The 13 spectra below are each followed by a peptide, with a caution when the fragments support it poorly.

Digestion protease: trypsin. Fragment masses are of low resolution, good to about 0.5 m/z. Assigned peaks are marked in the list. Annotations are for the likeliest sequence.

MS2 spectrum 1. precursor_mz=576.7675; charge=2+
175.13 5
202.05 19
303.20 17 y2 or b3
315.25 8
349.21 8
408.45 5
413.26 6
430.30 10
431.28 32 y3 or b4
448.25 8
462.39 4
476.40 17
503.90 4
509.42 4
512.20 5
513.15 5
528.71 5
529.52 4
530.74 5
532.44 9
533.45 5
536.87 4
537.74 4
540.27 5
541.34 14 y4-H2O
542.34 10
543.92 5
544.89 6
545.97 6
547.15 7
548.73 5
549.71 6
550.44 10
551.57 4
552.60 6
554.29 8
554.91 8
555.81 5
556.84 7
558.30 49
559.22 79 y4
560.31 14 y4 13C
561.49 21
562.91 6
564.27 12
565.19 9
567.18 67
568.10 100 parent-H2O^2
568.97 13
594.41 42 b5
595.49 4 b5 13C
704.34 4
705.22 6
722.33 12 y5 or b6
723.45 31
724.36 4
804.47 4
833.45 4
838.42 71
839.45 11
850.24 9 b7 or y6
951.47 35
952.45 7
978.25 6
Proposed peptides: {"SSQQYQQQR": "90%"}

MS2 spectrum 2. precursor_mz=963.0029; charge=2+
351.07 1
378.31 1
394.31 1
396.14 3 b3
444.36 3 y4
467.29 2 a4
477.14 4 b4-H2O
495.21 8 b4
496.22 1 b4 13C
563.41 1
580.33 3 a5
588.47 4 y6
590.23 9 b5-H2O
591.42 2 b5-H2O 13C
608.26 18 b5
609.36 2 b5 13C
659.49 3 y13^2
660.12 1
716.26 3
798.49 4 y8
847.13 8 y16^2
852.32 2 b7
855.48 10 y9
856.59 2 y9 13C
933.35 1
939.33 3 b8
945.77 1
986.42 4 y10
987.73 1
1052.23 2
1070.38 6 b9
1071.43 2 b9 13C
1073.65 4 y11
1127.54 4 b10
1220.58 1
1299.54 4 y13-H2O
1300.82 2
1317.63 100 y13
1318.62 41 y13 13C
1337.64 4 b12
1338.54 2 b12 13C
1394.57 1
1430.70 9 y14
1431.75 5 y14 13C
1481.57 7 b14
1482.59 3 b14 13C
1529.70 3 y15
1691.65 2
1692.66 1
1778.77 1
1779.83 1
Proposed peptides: {"TMYVIPFSMGPLGSP(ox)LAK": "99%"}

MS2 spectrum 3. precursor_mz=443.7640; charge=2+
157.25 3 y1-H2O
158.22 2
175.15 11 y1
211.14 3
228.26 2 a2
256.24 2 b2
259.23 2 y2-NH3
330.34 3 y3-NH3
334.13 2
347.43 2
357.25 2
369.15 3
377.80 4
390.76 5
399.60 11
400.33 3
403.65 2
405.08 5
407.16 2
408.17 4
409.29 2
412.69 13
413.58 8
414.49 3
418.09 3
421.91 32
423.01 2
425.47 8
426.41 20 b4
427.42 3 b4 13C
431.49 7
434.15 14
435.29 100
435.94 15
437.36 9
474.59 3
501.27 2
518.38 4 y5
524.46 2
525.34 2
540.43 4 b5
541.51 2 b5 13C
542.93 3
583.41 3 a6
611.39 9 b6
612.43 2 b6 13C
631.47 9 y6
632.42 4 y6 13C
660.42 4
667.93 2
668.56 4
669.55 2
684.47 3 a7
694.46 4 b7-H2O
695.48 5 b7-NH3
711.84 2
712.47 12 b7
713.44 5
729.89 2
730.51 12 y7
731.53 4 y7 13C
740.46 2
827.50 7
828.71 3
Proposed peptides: {"RVLGNATR": "99%"}

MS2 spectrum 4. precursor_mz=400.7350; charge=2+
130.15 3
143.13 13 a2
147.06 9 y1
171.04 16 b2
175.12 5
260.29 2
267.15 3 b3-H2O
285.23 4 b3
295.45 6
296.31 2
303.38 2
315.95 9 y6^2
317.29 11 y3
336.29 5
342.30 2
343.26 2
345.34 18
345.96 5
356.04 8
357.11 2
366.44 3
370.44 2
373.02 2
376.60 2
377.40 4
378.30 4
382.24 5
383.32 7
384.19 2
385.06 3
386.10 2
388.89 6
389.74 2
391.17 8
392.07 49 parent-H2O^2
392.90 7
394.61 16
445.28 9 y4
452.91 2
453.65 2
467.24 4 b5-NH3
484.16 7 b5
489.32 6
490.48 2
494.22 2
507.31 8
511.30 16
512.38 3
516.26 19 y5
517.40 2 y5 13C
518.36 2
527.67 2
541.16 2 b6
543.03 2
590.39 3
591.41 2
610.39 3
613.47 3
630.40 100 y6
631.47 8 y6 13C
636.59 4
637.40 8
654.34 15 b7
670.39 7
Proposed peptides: {"GLNAQGLK": "98%"}

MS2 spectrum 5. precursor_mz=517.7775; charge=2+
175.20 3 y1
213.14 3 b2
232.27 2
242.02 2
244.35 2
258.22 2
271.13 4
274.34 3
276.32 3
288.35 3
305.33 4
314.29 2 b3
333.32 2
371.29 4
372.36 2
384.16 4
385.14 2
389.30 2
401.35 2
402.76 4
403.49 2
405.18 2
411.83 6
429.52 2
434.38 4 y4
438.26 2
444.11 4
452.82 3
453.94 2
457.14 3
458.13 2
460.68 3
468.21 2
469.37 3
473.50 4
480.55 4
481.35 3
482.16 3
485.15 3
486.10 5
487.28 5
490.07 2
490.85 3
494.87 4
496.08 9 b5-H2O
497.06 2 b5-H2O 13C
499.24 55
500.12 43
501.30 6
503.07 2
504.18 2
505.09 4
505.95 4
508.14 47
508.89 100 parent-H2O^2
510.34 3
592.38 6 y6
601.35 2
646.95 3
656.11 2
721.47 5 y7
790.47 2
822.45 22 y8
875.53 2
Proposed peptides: {"VLTEASTTGR": "99%"}

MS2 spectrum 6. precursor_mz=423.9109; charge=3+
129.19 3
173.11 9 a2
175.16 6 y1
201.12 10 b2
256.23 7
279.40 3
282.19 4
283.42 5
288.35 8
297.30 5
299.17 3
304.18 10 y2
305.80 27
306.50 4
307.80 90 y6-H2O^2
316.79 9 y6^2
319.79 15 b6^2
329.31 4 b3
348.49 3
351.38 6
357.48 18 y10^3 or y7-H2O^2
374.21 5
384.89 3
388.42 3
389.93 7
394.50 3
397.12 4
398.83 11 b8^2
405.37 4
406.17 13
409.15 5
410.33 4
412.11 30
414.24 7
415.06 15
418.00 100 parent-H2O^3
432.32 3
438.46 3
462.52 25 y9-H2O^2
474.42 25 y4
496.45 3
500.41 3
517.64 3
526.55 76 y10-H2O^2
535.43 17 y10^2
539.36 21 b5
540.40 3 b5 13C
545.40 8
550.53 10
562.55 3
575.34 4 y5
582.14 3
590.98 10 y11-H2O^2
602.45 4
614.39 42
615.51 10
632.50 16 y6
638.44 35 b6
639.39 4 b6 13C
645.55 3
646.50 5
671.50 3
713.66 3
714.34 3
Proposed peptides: {"AEKPLVGTGIER": "99%"}

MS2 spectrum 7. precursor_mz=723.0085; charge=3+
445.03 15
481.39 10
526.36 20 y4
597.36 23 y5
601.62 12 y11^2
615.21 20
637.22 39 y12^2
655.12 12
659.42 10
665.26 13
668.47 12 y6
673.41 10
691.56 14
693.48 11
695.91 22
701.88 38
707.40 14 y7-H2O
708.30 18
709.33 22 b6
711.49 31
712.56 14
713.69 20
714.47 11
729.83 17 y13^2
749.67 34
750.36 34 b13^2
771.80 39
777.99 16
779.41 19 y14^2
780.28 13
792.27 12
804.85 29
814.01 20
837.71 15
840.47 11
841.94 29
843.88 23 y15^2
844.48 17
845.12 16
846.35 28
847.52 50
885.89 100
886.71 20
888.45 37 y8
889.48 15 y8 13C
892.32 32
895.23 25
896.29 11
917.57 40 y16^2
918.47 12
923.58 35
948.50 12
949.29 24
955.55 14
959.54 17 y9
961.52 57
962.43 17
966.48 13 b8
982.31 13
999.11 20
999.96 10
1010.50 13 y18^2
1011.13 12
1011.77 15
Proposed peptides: {"FGEM(ox)EVWALEAYGAAHTLR": "90%"}

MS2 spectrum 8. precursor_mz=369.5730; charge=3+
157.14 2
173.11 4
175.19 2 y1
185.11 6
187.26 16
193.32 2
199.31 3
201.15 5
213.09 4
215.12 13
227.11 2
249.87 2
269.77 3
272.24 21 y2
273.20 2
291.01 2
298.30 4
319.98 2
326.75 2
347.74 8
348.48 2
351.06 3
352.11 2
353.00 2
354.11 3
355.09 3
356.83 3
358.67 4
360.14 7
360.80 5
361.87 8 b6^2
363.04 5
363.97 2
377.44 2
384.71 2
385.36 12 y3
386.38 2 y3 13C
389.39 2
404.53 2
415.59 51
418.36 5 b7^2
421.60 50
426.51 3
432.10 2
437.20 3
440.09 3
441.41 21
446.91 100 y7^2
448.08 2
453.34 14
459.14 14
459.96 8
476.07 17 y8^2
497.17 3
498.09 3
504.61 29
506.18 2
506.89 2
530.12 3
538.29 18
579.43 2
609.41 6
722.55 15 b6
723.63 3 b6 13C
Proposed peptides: {"RGRRPVLPR": "98%"}

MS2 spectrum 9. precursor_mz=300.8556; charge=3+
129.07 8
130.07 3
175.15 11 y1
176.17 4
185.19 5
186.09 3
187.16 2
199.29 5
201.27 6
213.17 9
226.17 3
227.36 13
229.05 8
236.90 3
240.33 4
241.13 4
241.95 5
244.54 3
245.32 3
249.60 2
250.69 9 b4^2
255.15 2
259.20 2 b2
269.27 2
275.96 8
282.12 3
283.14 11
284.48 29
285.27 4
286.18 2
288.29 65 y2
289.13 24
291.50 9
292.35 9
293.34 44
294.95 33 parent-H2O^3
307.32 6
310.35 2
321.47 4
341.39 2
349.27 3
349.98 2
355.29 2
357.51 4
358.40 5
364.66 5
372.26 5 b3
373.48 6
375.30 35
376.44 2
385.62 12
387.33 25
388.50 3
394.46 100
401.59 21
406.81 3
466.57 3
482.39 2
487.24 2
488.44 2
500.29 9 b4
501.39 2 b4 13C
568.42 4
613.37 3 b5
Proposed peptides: {"EELKLLR": "20%", "EELKILR": "20%", "KEIEILR": "10%", "none of these": "50%"}

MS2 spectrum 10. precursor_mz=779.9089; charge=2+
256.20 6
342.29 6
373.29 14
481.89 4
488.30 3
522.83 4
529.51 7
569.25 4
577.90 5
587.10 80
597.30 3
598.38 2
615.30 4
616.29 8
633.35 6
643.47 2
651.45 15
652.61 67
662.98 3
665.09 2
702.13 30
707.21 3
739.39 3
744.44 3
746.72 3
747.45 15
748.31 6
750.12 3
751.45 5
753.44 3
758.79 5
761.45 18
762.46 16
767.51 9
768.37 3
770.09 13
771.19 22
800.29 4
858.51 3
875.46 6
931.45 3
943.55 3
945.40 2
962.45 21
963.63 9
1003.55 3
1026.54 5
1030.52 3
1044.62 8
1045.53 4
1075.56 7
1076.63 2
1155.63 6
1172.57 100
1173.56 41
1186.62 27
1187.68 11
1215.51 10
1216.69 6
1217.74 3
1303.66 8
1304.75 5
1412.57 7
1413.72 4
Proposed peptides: unknown

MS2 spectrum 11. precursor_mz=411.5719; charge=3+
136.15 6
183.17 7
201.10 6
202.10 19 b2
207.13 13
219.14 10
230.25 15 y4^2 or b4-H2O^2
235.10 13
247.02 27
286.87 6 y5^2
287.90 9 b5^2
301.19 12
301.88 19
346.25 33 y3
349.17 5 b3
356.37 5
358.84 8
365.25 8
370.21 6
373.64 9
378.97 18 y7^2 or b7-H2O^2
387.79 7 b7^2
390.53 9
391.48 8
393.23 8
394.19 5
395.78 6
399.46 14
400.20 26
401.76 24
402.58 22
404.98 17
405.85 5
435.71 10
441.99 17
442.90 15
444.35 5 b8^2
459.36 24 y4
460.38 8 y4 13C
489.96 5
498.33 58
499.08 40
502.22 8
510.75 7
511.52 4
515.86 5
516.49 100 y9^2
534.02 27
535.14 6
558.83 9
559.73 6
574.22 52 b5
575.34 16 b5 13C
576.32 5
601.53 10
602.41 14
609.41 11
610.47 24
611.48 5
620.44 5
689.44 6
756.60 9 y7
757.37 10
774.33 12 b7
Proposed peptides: {"SNFKPSLLAQK": "85%", "none of these": "15%"}

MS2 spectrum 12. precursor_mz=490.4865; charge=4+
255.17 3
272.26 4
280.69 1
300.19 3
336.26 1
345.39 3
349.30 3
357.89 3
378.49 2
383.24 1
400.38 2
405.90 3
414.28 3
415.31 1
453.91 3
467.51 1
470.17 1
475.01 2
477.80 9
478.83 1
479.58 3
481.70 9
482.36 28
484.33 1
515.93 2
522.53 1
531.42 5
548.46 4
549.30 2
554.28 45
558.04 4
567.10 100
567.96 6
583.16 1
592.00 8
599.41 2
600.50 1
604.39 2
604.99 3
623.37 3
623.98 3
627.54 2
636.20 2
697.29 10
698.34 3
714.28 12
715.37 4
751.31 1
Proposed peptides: unassigned

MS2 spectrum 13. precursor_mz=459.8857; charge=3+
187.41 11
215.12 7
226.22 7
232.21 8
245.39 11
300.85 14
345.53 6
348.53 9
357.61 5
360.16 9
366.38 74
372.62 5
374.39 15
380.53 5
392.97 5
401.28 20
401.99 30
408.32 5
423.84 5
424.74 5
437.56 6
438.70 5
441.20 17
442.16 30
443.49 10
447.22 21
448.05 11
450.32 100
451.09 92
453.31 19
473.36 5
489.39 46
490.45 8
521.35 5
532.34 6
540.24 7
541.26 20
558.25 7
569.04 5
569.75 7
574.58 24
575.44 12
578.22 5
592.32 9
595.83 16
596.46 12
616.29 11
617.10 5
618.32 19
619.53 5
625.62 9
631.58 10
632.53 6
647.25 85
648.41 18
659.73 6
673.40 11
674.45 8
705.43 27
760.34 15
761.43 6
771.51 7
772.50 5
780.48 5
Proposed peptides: none found